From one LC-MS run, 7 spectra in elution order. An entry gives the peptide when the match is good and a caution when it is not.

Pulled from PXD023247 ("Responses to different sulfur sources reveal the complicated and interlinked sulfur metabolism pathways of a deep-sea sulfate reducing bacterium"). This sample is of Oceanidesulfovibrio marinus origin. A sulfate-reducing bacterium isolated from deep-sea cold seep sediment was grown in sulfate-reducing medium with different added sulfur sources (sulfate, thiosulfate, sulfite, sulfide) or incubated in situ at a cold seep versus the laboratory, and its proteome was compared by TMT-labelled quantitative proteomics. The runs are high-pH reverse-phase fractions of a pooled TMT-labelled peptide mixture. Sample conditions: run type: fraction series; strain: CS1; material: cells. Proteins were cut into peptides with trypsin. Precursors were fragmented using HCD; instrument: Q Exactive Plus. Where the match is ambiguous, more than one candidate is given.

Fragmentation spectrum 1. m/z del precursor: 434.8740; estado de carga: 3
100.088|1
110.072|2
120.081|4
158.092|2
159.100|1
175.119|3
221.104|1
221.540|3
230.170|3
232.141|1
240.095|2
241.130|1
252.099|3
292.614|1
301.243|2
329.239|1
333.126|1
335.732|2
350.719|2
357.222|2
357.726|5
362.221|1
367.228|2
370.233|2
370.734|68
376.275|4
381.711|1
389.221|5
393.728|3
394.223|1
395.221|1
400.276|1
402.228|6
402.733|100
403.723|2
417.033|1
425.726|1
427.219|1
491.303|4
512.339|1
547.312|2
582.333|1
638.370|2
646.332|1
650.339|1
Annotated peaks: 110.072 -> immonium H, 120.081 -> immonium F, 221.104 -> b2-CH4SO, 230.170 -> whole tag, 240.095 -> b4^2+, 333.126 -> b6^2+, 376.275 -> y1, 491.303 -> y2, 638.370 -> y3
Best hit: M[Oxidation]HGHGEFDK[TMT6plex], uncertain, 40%

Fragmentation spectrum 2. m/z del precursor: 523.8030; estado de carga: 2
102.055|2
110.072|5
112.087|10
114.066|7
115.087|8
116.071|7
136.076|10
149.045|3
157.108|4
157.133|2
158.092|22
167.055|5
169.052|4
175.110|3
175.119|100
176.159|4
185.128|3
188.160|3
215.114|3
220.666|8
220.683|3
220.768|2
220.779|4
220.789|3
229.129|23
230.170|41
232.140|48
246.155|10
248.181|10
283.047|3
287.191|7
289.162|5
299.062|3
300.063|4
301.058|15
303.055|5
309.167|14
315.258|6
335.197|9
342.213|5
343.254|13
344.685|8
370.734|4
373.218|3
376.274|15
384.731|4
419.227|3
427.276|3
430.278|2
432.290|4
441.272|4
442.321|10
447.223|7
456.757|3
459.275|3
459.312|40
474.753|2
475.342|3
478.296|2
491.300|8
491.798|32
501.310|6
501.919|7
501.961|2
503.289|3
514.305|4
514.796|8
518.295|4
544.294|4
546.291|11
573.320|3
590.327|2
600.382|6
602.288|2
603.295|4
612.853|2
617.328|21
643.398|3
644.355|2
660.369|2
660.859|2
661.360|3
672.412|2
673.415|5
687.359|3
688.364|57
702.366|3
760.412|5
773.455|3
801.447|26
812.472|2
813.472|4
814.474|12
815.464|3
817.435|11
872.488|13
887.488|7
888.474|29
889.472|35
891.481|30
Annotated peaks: 112.087 -> immonium R-NH3, 157.108 -> y1-H2O, 158.092 -> y1-NH3, 175.119 -> y1, 229.129 -> y2-NH3, 230.170 -> whole tag, 246.155 -> y2, 287.191 -> b1, 342.213 -> y3-NH3, 419.227 -> a2, 430.278 -> y4, 447.223 -> b2, 501.310 -> y5, 514.796 -> precursor-H2O^2+, 518.295 -> a3, 546.291 -> b3, 600.382 -> y6, 617.328 -> b4, 660.369 -> a5, 688.364 -> b5, 760.412 -> y7, 773.455 -> a6, 801.447 -> b6, 872.488 -> b7
Best hit: [TMT6plex]-GC[Carbamidomethyl]VAAIAR, secure, 99%

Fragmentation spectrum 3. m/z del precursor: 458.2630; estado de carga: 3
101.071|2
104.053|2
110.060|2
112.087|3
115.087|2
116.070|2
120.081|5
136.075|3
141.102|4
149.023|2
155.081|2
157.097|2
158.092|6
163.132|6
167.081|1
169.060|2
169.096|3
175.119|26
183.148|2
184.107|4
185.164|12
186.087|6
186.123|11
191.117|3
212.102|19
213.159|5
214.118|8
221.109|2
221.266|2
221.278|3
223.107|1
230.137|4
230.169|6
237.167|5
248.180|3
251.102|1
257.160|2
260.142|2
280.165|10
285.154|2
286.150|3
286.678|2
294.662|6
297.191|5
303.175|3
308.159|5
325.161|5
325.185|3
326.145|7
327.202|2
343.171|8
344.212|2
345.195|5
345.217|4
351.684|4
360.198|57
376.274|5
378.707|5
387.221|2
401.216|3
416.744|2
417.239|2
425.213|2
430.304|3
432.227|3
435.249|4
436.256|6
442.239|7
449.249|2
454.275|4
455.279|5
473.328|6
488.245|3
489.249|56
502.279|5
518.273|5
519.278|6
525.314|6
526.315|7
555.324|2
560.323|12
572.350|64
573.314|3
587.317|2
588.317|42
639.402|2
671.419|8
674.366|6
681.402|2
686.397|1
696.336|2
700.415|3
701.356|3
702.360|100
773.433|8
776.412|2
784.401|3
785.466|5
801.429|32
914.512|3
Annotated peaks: 101.071 -> immonium Q, 112.087 -> immonium R-NH3, 157.097 -> internal-GV, 158.092 -> y1-NH3, 175.119 -> y1, 185.164 -> internal-VI-CO, 186.087 -> internal-GQ, 186.123 -> internal-VN-CO, 213.159 -> internal-VI, 214.118 -> internal-VN, 230.137 -> y4^2+, 230.169 -> whole tag, 285.154 -> internal-VGQ, 286.150 -> y2-NH3, 286.678 -> y5^2+, 303.175 -> y2, 327.202 -> internal-NVI, 343.171 -> y3-NH3, 345.195 -> b1, 360.198 -> y3, 432.227 -> b2, 442.239 -> y4-NH3, 489.249 -> b3, 555.324 -> y5-NH3, 560.323 -> a4, 572.350 -> y5, 588.317 -> b4, 671.419 -> y6, 674.366 -> a5, 702.360 -> b5, 773.433 -> a6, 784.401 -> b6-NH3, 785.466 -> y7, 801.429 -> b6, 914.512 -> b7
Best hit: [TMT6plex]-DSGVNVIVGQR, secure, 99%

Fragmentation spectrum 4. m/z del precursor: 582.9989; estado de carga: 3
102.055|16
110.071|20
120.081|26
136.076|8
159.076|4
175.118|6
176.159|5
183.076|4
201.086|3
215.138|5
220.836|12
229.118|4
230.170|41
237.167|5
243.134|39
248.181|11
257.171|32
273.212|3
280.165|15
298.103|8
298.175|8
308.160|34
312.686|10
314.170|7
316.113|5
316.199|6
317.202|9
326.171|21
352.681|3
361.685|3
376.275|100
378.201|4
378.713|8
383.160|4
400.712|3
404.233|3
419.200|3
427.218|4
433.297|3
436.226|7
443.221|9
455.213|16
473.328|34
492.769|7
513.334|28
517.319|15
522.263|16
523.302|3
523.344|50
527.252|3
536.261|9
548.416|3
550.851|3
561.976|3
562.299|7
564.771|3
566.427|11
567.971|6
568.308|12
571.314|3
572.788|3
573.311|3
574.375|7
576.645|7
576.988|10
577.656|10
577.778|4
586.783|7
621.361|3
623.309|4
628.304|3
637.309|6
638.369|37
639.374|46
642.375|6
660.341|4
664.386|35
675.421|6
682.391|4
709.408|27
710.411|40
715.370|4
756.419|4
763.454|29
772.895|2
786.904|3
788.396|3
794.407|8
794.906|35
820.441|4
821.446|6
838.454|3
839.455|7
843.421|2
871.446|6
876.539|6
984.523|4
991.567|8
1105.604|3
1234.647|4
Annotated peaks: 102.055 -> immonium E, 110.071 -> immonium H, 120.081 -> immonium F, 230.170 -> whole tag, 257.171 -> y2^2+, 312.686 -> y3-H2O^2+, 317.202 -> b1, 376.275 -> y1, 378.713 -> y4^2+, 404.233 -> b2, 427.218 -> y5-H2O^2+, 436.226 -> y5^2+, 492.769 -> y6^2+, 513.334 -> y2, 517.319 -> b3, 576.988 -> precursor-H2O^3+, 642.375 -> y3, 664.386 -> b4, 756.419 -> y4, 763.454 -> b5, 871.446 -> y5, 876.539 -> b6, 984.523 -> y6, 991.567 -> b7, 1105.604 -> b8, 1234.647 -> b9
Best hit: [TMT6plex]-SSLFVLDNEHK[TMT6plex], secure, 99%

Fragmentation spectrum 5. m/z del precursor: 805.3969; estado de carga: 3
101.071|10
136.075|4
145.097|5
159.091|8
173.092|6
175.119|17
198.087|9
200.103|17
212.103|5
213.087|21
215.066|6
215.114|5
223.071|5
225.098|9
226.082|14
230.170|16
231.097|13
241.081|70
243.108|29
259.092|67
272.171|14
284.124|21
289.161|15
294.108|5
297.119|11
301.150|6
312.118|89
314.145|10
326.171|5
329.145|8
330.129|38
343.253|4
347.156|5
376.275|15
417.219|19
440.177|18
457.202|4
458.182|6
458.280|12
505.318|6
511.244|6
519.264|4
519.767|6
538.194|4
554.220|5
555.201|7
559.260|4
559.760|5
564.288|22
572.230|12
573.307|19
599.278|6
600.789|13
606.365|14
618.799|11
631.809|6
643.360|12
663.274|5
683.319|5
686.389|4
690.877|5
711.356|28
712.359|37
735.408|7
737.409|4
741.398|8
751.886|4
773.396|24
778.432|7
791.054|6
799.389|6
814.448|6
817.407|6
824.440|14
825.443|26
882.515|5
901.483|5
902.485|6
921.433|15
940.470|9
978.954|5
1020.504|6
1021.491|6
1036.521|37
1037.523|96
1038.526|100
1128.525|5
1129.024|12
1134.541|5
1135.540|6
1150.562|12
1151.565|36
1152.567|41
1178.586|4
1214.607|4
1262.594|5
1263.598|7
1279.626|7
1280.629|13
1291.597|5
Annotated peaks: 101.071 -> immonium Q, 159.091 -> immonium W, 230.170 -> whole tag, 343.253 -> b1, 376.275 -> y1, 458.280 -> b2, 505.318 -> y2, 573.307 -> b3, 600.789 -> y7^2+, 606.365 -> y3, 686.389 -> b4, 735.408 -> y4, 799.389 -> precursor-H2O^3+, 814.448 -> b5, 901.483 -> b6, 921.433 -> y13^2+, 978.954 -> y14^2+, 1214.607 -> b9
Best hit: [TMT6plex]-LDDIQSPTDEQWETEK[TMT6plex] with a sodium ion in place of a proton (+21.982 Da) (unlocalised), uncertain, 40%

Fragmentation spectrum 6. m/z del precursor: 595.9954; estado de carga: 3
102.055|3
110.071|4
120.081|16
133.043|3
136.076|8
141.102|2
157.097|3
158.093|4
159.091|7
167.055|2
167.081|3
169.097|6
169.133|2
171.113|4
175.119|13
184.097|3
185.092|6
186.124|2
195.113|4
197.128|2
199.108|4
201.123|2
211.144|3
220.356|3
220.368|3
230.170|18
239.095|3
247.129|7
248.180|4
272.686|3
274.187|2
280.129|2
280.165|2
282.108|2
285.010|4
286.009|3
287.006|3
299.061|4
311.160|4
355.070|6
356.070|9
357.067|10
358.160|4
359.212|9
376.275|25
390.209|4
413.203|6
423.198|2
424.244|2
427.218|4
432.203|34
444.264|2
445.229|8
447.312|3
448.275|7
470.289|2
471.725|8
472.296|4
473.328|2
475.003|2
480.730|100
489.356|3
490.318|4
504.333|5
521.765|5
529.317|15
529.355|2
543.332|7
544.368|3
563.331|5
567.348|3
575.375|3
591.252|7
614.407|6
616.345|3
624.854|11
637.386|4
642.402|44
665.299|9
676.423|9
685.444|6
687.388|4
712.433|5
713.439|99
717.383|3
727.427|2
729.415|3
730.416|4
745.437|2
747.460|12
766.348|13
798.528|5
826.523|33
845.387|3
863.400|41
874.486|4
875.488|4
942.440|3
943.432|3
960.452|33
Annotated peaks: 102.055 -> immonium E, 158.093 -> y1-NH3, 159.091 -> immonium W, 171.113 -> internal-LG, 175.119 -> y1, 195.113 -> internal-PP, 199.108 -> internal-PT, 211.144 -> internal-LP, 230.170 -> whole tag, 359.212 -> b1, 390.209 -> y4, 423.198 -> y8-H2O^2+, 432.203 -> y8^2+, 471.725 -> y9-H2O^2+, 472.296 -> b2, 480.730 -> y9^2+, 529.317 -> b3, 591.252 -> y5-NH3, 614.407 -> a4, 642.402 -> b4, 665.299 -> y6, 685.444 -> a5, 713.439 -> b5, 766.348 -> y7, 798.528 -> a6, 826.523 -> b6, 845.387 -> y8-H2O, 863.400 -> y8, 942.440 -> y9-H2O, 943.432 -> y9-NH3, 960.452 -> y9
Best hit: [TMT6plex]-ELGLALPPTGW[Dioxidation]GSAR, probable, 90%

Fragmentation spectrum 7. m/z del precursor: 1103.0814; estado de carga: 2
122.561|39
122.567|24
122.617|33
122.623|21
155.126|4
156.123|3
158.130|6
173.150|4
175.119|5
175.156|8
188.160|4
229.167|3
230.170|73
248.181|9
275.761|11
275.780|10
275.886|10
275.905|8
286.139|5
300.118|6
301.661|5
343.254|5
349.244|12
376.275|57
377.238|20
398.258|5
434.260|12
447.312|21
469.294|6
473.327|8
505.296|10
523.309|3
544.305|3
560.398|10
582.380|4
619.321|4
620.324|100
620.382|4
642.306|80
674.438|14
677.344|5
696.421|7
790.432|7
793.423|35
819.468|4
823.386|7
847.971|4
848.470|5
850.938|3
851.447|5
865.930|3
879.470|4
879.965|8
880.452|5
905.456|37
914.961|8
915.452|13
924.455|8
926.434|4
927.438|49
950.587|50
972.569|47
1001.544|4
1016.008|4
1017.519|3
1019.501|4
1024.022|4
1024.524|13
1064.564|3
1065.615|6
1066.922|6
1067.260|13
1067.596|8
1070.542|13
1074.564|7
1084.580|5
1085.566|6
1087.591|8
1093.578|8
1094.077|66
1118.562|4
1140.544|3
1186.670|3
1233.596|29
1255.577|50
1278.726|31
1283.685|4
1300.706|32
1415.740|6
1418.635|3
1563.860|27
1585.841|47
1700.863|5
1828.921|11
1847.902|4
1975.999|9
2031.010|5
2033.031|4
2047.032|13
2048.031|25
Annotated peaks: 230.170 -> whole tag, 286.139 -> internal-DGL, 349.244 -> a1, 376.275 -> y1, 377.238 -> b1, 434.260 -> b2, 447.312 -> y2, 505.296 -> b3, 560.398 -> y3, 620.324 -> b4, 674.438 -> y4, 677.344 -> b5, 790.432 -> b6, 793.423 -> y12^2+, 850.938 -> y13^2+, 905.456 -> b7, 914.961 -> y15^2+, 950.587 -> y6, 1019.501 -> b8, 1087.591 -> y7, 1094.077 -> precursor-H2O^2+, 1118.562 -> b9, 1186.670 -> y8, 1255.577 -> b10, 1283.685 -> y9-NH3, 1300.706 -> y9, 1415.740 -> y10, 1418.635 -> b11, 1585.841 -> y12, 1700.863 -> y13, 1828.921 -> y15
Best hit: [TMT6plex]-FGADGLDNVDYINLAK[TMT6plex] plus a sodium ion in place of a proton (+21.982 Da), site not determined, probable, 90%